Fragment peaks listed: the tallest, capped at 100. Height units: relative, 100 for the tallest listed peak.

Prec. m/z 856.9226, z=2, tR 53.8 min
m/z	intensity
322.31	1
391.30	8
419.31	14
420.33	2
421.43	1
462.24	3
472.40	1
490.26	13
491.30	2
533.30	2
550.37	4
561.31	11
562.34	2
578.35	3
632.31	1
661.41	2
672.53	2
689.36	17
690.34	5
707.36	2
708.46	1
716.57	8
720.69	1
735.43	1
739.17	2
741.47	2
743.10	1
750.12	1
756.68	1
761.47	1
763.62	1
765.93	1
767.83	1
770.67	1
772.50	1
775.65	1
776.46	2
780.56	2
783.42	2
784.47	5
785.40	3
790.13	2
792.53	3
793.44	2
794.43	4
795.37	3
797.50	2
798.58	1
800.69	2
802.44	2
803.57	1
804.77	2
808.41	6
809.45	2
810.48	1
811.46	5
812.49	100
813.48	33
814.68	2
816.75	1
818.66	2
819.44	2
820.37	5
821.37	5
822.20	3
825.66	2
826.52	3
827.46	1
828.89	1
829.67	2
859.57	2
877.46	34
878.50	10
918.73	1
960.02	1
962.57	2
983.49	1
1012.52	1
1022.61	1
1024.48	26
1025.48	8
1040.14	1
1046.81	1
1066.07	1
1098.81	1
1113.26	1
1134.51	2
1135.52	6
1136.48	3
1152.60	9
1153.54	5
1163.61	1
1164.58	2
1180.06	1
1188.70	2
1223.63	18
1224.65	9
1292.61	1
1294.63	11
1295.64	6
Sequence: (pyro)-QGIHAAQFPTEEVFR
ID confidence: high, 99%
Mods: cyclisation to pyroglutamate on the N-terminus | Theoretical neutral mass: 1711.8318 Da | Error: -0.7 ppm | Share of listed intensity explained: 46% | Protein: Uncharacterized protein (PP_3441, Q88HB9) | Protein positions: 171-185 | Organism: Pseudomonas putida | Measured neutral mass: 1711.831 Da | Order not shown by the fragments: Q1-I3, P9-E11, E12-R15
What each peak is: 550.37 = y4, 877.46 = y7, 1024.48 = y8, 1152.60 = y9, 1223.63 = y10, 1294.63 = y11, 716.57 = y12²⁺, 419.31 = b4, 490.26 = b5, 561.31 = b6, 689.36 = b7, 1134.51 = y9-H2O, 792.53 = y14-H2O²⁺, 391.30 = a4, 462.24 = a5, 808.41 = a8, 420.33 = b4 13C, 491.30 = b5 13C, 562.34 = b6 13C, 690.34 = b7 13C, 878.50 = y7 13C, 1025.48 = y8 13C, 1153.54 = y9 13C, 1224.65 = y10 13C, 1295.64 = y11 13C

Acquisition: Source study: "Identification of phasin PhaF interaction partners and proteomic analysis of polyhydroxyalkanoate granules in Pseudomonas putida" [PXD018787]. The sample material stems from Pseudomonas putida KT2440. Conditions of this sample: strain: KT2440; material: PHA granules; medium: M63 nitrogen-limited minimal medium with 15 mM sodium octanoate; time: 24 hours; extract: sucrose gradient granule isolation. The enzyme used for digestion was trypsin. Recorded with CID fragmentation (instrument: LTQ Orbitrap Velos). Fragment tolerance: 0.5 m/z.